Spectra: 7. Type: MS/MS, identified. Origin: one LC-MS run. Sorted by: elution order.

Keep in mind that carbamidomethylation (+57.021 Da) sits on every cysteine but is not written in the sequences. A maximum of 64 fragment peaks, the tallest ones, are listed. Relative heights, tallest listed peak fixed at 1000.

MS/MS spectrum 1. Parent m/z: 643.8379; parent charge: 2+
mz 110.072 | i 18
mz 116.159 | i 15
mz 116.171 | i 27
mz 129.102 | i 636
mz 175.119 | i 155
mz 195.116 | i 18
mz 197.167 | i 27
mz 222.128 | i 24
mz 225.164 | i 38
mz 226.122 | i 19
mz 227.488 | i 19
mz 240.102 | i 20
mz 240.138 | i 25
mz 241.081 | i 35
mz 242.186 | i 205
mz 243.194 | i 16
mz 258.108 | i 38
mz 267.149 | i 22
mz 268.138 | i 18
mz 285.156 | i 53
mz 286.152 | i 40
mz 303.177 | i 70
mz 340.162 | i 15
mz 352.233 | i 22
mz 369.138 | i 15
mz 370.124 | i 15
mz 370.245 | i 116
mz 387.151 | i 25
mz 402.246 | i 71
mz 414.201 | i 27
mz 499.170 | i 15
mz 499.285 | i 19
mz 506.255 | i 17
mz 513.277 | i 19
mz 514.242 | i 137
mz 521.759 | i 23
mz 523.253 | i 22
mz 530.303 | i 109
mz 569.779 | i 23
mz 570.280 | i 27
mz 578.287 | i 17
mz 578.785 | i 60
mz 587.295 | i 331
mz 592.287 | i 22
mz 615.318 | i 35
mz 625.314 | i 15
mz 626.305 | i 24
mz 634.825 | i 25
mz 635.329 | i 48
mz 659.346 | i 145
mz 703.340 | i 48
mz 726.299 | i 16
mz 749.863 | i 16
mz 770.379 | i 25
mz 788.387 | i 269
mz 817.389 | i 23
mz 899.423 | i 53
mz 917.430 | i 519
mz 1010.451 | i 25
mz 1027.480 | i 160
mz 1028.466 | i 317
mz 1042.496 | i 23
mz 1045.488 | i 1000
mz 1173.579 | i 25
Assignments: y8 at 1045.488, y7 at 917.430, y9++ at 587.295, y8-NH3 at 1028.466, y6 at 788.387, b2 at 242.186, y8-H2O at 1027.480, y1 at 175.119, y5 at 659.346, y8-H2O++ at 514.242, b3 at 370.245, y4 at 530.303, y3 at 402.246, y2 at 303.177, y9-NH3++ at 578.785, y7-H2O at 899.423, precursor-NH3++ at 635.329, y2-NH3 at 286.152, int(QE) at 258.108, y9 at 1173.579, int(QEE) at 387.151, y6-H2O at 770.379, y8++ at 523.253, b3-H2O at 352.233, b4 at 499.285, y4-NH3 at 513.277, y9-H2O++ at 578.287, int(QEE-H2O) at 369.138
Call: LKQEEEQVQR (99%)

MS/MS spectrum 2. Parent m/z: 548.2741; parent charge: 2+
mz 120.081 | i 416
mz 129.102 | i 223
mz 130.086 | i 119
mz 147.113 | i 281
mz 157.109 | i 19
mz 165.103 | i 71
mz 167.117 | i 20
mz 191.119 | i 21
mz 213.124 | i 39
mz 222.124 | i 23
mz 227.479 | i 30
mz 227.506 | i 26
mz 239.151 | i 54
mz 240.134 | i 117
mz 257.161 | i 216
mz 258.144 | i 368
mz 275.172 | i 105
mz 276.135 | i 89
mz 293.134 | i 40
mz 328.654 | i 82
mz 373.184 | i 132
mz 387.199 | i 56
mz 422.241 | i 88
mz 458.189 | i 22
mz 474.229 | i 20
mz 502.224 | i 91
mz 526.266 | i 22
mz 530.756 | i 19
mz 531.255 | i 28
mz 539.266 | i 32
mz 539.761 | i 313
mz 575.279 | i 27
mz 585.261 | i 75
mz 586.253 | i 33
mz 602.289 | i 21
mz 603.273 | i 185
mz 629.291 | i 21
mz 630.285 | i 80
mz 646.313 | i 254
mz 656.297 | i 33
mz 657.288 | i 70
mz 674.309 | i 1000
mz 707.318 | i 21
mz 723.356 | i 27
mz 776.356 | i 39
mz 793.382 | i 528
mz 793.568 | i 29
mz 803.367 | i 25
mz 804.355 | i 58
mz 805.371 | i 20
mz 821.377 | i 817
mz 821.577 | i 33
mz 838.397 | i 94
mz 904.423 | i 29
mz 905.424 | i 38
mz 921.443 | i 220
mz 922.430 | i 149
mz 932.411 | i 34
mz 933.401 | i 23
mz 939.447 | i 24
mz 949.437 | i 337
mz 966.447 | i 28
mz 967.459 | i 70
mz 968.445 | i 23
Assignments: b6 at 674.309, b7 at 821.377, a7 at 793.382, F immonium at 120.081, y2-NH3 at 258.144, b8 at 949.437, precursor-NH3++ at 539.761, y1 at 147.113, a6 at 646.313, y1-H2O at 129.102, y8-H2O at 921.443, y2-H2O at 257.161, b5 at 603.273, y8-NH3 at 922.430, b3 at 373.184, y1-NH3 at 130.086, y2 at 275.172, y7 at 838.397, b4 at 502.224, int(FQ) at 276.135, y3 at 422.241, b6-H2O++ at 328.654, b5-H2O at 585.261, b6-NH3 at 657.288, b7-NH3 at 804.355, b5-H2O++ at 293.134, b8-NH3 at 932.411, b6-H2O at 656.297, b5-NH3 at 586.253, precursor-H2O++ at 539.266, y6 at 723.356, a5 at 575.279, b7-H2O at 803.367, y8 at 939.447, a4 at 474.229
Call: RTDETAFQK (99%)

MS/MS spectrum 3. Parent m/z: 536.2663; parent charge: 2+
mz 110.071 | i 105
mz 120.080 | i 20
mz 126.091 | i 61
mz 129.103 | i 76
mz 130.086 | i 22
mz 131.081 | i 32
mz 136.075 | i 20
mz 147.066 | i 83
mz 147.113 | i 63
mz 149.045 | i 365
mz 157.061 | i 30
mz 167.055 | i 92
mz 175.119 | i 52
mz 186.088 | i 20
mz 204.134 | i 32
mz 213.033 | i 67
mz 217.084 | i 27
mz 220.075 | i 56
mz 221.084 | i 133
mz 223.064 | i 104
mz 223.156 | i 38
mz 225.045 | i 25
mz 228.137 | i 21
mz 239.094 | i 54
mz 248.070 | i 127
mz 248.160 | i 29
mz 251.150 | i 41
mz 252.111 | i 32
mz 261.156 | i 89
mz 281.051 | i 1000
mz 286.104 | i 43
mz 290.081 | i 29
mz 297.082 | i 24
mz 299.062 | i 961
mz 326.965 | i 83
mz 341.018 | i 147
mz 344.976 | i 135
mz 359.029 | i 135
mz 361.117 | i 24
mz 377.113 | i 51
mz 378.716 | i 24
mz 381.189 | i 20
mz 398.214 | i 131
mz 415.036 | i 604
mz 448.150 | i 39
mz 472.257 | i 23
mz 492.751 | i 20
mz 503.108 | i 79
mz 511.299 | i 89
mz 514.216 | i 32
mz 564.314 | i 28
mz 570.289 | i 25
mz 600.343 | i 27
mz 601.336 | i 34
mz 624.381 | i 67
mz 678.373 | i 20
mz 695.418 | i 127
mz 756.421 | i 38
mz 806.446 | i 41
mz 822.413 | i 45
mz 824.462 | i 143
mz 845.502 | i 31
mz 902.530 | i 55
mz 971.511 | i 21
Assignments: y7 at 824.462, y3 at 398.214, y6 at 695.418, b2 at 248.070, H immonium at 110.071, y2 at 261.156, y4 at 511.299, y1-H2O at 129.103, y5 at 624.381, y1 at 147.113, a2 at 220.075, b3 at 377.113, y7-H2O at 806.446, b4 at 448.150, y1-NH3 at 130.086, y8++ at 492.751, y3-NH3 at 381.189
Call: SCEALLHNK (99%)

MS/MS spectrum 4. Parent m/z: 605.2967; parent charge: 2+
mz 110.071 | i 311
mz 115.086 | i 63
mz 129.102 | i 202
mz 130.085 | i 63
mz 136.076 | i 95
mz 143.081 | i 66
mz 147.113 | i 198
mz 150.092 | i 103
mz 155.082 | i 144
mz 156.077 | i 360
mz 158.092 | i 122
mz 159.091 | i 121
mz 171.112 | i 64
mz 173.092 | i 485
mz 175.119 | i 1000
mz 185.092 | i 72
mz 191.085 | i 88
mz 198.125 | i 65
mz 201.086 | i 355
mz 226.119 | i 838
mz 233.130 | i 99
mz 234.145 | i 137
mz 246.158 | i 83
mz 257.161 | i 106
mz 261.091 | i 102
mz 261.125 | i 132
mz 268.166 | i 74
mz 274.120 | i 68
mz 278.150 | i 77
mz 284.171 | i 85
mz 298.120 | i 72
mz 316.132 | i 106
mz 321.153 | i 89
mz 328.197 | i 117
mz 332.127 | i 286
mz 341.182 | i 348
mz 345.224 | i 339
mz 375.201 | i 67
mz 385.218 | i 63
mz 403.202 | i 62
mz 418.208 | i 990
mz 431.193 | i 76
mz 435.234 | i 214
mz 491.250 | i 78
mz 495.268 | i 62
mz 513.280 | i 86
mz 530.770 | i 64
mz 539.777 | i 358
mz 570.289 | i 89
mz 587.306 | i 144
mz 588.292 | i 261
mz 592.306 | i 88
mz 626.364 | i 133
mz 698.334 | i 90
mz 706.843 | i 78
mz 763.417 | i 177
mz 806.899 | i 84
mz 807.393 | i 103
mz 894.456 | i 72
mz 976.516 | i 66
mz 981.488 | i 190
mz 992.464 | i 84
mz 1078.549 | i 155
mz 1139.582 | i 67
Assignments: y9++ at 539.777, H immonium at 110.071, y1-H2O at 129.102, y1 at 147.113, y8 at 981.488, y6 at 763.417, y9 at 1078.549, y5 at 626.364, b3 at 316.132, y4 at 513.280, y2 at 284.171, y8++ at 491.250, b3-H2O at 298.120, y7 at 894.456, y9-H2O++ at 530.770, y3 at 385.218, y1-NH3 at 130.085, y4-H2O at 495.268
Call: MPSMHIQTHK (99%)

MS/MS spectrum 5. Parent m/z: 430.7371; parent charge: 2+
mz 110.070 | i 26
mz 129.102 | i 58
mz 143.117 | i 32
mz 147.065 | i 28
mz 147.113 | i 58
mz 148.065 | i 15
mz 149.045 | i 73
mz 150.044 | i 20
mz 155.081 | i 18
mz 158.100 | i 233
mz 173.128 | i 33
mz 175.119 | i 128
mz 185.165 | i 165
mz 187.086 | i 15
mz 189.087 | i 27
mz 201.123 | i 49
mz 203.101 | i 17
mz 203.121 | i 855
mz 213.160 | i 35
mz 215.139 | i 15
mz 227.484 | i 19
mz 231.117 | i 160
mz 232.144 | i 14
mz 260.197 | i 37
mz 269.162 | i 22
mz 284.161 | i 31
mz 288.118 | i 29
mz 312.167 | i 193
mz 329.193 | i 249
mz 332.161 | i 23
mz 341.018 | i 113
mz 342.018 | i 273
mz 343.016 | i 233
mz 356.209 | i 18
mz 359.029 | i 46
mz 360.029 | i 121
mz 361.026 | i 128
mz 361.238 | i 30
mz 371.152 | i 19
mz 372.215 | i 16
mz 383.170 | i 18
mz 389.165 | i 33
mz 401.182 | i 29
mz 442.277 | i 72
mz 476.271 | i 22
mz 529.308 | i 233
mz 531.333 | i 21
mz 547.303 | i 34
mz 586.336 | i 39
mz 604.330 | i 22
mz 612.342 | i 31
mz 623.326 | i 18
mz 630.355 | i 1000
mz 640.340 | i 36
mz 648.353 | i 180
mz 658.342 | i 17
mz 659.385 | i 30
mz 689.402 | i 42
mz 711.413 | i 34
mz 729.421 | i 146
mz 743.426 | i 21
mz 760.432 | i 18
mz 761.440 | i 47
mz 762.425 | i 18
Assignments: y6 at 630.355, a2 at 203.121, y3 at 329.193, y5 at 529.308, y3-NH3 at 312.167, b2 at 231.117, y7 at 729.421, y1 at 175.119, y4 at 442.277, int(VT) at 201.123, y7-H2O at 711.413, int(VT-CO) at 173.128, y6-H2O at 612.342, b4-H2O at 401.182, int(TS) at 189.087, b3 at 332.161, y7-H2O++ at 356.209, int(PG) at 155.081
Call: MVTSIPGR (99%)

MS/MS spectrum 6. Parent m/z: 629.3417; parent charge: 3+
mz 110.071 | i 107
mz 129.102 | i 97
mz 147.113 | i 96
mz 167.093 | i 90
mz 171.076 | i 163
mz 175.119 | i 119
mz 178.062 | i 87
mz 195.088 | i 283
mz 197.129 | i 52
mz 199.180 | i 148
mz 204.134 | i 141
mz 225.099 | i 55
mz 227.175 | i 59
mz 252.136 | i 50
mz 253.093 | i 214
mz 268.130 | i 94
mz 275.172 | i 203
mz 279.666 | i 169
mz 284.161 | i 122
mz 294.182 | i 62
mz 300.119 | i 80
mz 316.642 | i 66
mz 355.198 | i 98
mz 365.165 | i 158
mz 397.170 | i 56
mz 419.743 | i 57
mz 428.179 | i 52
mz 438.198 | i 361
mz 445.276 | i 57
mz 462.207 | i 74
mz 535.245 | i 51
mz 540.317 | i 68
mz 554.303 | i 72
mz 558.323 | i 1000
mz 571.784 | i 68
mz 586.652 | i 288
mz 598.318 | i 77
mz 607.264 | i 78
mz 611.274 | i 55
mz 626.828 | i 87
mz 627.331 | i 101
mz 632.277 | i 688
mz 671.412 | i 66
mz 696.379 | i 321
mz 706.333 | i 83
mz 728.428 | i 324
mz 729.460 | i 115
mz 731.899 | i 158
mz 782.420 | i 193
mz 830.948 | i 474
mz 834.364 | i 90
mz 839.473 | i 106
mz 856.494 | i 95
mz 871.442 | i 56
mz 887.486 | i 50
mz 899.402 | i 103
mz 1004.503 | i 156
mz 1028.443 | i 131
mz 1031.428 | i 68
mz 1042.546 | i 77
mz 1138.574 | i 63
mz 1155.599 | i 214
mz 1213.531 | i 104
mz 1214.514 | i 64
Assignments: y15++ at 830.948, y12++ at 696.379, y16+++ at 586.652, y14++ at 782.420, y13++ at 731.899, y1 at 175.119, H immonium at 110.071, y10++ at 598.318, y15+++ at 554.303, y7 at 871.442
Call: GAPPTAPVPARPVSFHER (90%)

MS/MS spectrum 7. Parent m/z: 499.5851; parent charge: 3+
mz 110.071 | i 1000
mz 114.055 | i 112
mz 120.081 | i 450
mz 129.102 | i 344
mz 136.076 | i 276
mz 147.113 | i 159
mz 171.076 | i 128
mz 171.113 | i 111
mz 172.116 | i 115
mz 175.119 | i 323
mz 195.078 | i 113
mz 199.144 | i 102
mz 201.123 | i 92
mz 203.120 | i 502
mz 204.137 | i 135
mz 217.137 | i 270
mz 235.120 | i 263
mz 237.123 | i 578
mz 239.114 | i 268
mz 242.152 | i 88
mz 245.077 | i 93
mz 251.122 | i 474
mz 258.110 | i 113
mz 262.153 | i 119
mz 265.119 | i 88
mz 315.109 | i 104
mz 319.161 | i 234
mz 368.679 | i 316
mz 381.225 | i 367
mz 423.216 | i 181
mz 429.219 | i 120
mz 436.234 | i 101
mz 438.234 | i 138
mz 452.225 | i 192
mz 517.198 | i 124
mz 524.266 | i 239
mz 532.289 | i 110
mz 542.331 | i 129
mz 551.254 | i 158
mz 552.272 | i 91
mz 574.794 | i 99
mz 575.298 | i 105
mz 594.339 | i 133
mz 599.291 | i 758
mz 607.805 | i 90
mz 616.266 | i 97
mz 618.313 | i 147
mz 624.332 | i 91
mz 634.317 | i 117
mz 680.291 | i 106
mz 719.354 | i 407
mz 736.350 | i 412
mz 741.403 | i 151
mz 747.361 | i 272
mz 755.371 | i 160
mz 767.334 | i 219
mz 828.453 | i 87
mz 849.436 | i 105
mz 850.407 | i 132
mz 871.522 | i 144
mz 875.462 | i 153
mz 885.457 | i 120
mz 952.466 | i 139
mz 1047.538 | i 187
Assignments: H immonium at 110.071, y4 at 599.291, F immonium at 120.081, y5 at 736.350, y1 at 175.119, y5++ at 368.679, Y immonium at 136.076, y8++ at 524.266, y3 at 452.225, y8 at 1047.538, y10+++ at 429.219, y10-H2O++ at 634.317, b2-NH3 at 195.078, y6 at 849.436, y9++ iso1 at 575.298, y9++ at 574.794
Call: NPHTPTIHFNYR (99%)

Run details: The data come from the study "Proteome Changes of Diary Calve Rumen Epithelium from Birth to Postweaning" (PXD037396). Sample: Bos taurus. Rumen epithelium ground in liquid nitrogen, lysed in urea buffer, reduced, alkylated, acetone precipitated, trypsin digested and C18 desalted. Label-free nanoLC-MS/MS on a C18 column with a Q Exactive HF, data-dependent top-40 HCD. Experimental condition: strain: Holstein; material: rumen epithelium. Digestion: trypsin. Instrument = Q Exactive HF; fragmentation = HCD.